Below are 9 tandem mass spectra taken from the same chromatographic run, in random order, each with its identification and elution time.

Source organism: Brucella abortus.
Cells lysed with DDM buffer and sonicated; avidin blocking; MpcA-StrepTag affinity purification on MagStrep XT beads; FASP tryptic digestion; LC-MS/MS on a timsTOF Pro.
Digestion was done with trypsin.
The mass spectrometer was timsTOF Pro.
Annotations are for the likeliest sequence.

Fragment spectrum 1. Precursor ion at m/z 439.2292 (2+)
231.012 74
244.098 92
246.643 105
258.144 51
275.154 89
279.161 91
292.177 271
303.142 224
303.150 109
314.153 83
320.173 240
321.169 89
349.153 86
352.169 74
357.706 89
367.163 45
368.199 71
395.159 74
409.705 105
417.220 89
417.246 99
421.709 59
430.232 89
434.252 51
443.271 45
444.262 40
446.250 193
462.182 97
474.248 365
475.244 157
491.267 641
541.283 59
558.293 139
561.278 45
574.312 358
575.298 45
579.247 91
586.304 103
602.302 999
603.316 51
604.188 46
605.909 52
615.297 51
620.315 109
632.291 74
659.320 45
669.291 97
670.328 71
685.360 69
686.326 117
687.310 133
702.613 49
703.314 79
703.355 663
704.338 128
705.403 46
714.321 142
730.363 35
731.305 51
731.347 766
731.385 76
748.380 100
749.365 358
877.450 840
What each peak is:
y2-H2O	258.144
a2	292.177
b2-NH3	303.142
b2	320.173
y6-H2O(2+)	352.169
b3	417.220
parent-H2O(2+)	430.232
a4	446.250
b4	474.248
y5	558.293
a5	574.312
b5	602.302
a6	703.355
y6-NH3	704.338
b6-NH3	714.321
b6	731.347
parent	877.450
Leading candidate: RYPGQEK [probable]
Recorded at 0.6 min

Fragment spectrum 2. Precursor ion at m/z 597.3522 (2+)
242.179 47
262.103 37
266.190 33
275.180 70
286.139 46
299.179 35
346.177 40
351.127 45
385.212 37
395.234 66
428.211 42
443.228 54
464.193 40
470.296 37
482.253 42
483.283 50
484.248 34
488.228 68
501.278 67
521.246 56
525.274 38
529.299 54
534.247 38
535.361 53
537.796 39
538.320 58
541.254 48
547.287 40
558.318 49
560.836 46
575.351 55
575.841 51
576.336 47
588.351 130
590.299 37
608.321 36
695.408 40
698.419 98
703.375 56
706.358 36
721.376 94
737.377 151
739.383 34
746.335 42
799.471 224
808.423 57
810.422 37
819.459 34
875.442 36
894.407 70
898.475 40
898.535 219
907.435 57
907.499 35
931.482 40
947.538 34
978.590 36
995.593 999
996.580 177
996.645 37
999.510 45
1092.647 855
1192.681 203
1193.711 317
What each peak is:
b4	395.234
int TYFL	525.274
y4	535.361
parent-H2O(2+)	588.351
y5	698.419
y6	799.471
y7	898.535
y8	995.593
y9	1092.647
Leading candidate: TPPVTYFLKK [confident]
Recorded at 31.7 min

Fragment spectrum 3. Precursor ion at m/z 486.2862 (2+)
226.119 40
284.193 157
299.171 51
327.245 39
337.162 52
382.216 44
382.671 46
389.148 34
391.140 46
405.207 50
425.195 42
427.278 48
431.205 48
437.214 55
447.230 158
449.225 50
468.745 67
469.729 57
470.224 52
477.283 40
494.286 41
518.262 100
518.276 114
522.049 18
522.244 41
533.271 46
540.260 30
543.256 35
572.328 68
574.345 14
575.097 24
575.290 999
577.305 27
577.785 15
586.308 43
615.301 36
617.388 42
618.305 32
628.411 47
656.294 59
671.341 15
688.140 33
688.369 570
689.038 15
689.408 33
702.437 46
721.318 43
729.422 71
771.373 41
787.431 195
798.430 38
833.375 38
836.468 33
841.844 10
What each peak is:
b3	284.193
int LGAG	299.171
y5	447.230
parent-H2O(2+)	477.283
y6	518.262
y7	575.290
y8-NH3	671.341
y8	688.369
y9	787.431
Leading candidate: ALVLGAGGASR [confident]
Recorded at 22.3 min

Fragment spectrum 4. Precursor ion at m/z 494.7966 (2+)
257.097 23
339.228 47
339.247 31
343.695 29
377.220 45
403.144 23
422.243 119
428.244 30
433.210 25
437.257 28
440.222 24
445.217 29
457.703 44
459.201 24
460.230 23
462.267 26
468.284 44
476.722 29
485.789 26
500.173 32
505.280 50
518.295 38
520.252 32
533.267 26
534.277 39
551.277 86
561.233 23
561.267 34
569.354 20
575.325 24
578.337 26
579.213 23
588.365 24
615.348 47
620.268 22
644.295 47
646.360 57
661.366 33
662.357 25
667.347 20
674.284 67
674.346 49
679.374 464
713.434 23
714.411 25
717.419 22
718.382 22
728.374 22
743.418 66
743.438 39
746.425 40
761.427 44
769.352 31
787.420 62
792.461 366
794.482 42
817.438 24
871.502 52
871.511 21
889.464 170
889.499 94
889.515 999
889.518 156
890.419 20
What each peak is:
b7-H2O(2+)	377.220
y4	422.243
parent-H2O(2+)	485.789
int LKEF	518.295
y5-H2O	533.267
y5	551.277
int PLKEF	615.348
y6-H2O	661.366
y6-NH3	662.357
y6	679.374
b6	714.411
y7	792.461
y8-H2O	871.502
y8	889.515
Leading candidate: VPLKEFGAK [confident]
Recorded at 18.8 min

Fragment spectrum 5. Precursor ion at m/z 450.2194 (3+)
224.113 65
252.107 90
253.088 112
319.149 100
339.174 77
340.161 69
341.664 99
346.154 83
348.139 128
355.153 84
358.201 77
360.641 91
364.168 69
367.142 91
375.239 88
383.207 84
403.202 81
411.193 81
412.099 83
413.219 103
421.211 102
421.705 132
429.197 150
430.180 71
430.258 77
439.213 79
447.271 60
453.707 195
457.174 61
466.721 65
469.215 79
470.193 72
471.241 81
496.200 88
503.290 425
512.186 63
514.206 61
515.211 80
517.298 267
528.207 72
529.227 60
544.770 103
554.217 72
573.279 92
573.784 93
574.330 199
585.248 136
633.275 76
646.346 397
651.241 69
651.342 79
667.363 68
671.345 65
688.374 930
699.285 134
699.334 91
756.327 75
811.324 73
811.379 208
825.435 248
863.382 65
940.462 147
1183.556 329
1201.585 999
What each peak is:
y3	375.239
y7(2+)	413.219
y4	503.290
int FDHN	514.206
y5	574.330
y6-NH3	671.345
y6	688.374
y7	825.435
y8	940.462
y11-H2O	1183.556
y11	1201.585
Leading candidate: FGGFDHNAQSLR [confident]
Recorded at 22.2 min

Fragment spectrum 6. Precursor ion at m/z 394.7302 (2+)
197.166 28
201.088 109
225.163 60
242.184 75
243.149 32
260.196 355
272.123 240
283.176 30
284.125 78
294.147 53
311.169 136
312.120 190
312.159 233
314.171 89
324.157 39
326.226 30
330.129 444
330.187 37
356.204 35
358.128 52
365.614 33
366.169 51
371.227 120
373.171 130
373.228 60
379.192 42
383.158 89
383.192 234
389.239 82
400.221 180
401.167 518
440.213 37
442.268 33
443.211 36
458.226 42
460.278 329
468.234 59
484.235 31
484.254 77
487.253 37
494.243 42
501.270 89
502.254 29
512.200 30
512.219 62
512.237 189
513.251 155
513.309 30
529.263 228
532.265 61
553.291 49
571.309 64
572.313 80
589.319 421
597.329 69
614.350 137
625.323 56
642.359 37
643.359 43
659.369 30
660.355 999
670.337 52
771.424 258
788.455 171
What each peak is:
int AE	201.088
y2	260.196
int AEA	272.123
b3-H2O	311.169
int EAE-H2O	312.120
b3-NH3	312.159
int AEL	314.171
int EAE	330.129
y3-H2O	371.227
b4-NH3	383.192
y3	389.239
b4	400.221
int AEAE	401.167
y4-H2O	442.268
int EAEL	443.211
y4	460.278
a5	501.270
b5-NH3	512.237
b5	529.263
y5-H2O	571.309
y5	589.319
b6-NH3	625.323
y6	660.355
parent	788.455
Leading candidate: KAEAELK [confident]
Recorded at 0.5 min

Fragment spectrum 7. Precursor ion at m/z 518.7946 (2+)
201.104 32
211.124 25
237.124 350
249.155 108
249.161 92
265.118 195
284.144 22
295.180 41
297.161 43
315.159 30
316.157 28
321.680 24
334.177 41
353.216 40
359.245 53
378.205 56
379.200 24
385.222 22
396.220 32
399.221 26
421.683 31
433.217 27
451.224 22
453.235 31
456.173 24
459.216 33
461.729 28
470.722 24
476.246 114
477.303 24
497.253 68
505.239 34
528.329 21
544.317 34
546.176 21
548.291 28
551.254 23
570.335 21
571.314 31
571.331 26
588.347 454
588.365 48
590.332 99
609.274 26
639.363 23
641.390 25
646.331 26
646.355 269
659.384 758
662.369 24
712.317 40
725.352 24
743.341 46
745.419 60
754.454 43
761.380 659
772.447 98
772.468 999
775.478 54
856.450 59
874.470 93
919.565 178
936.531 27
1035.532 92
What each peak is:
a2	237.124
b2	265.118
y6-NH3(2+)	321.680
b3	378.205
y5-H2O	570.335
y5	588.347
y6	659.384
y7-H2O	754.454
y7	772.468
Leading candidate: TYLAQTLAR [confident]
Looks chimeric with: YLDGLTAER (2+, m/z 519.27): y4 476.246, y6 646.355, y7 761.380, y8 874.470
Recorded at 25.9 min

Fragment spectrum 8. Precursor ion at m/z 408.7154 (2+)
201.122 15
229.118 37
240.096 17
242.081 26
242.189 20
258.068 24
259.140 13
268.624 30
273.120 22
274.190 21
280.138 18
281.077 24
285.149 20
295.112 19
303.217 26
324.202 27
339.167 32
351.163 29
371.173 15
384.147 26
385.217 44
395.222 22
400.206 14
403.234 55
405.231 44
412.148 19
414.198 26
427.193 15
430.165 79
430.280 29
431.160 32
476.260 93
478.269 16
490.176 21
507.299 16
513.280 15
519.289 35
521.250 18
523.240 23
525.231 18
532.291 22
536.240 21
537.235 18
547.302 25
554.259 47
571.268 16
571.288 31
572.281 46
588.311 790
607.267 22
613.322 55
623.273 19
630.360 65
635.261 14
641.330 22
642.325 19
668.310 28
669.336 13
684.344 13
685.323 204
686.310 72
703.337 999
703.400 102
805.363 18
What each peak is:
a2	201.122
b2	229.118
y2	274.190
y3-H2O	385.217
parent-NH3(2+)	400.206
y3	403.234
b4	414.198
y4-H2O	513.280
b5-H2O	525.231
y5-NH3	571.288
y5	588.311
y6-H2O	685.323
y6-NH3	686.310
y6	703.337
Leading candidate: IDGQEVR [probable]
Recorded at 9.0 min

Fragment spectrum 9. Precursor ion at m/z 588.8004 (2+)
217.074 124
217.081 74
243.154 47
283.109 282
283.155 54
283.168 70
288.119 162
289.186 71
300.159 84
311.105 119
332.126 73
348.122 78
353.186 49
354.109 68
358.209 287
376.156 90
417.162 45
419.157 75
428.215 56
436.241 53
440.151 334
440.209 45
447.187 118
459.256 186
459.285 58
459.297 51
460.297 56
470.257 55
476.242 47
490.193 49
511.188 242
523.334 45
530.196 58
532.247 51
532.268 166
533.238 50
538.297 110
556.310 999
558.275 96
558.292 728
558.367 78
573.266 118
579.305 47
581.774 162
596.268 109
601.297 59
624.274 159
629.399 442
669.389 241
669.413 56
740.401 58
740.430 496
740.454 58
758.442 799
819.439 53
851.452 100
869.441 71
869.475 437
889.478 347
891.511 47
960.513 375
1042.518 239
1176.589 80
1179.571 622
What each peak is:
b2	217.081
b3	288.119
y3	289.186
int EAM	332.126
b4	419.157
y9-H2O(2+)	436.241
y5	459.297
b5-H2O	530.196
y6	558.367
y7	629.399
y8-H2O	740.430
y8	758.442
y9	889.478
y10	960.513
parent	1176.589
Leading candidate: SEAMEAVAVAAK [confident]
Recorded at 24.3 min